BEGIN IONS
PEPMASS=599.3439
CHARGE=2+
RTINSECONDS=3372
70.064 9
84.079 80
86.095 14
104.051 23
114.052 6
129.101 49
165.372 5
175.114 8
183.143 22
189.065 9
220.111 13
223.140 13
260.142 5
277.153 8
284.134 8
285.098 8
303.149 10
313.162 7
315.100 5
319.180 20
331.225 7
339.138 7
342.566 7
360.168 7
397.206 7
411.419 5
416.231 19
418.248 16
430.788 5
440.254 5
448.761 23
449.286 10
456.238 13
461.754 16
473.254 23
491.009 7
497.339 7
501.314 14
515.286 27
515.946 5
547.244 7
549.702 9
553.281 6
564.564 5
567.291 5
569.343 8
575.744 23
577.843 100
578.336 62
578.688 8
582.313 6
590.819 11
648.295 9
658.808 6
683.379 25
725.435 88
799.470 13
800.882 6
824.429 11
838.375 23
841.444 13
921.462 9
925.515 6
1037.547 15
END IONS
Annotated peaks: none
Proposed peptide: no reliable match

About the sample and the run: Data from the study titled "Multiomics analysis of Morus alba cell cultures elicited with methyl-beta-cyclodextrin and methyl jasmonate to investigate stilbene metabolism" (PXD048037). Sample source (organism): Morus alba. Digestion was done with trypsin. Fragment spectra were generated by CID and measured on 6550 iFunnel Q-TOF LC/MS.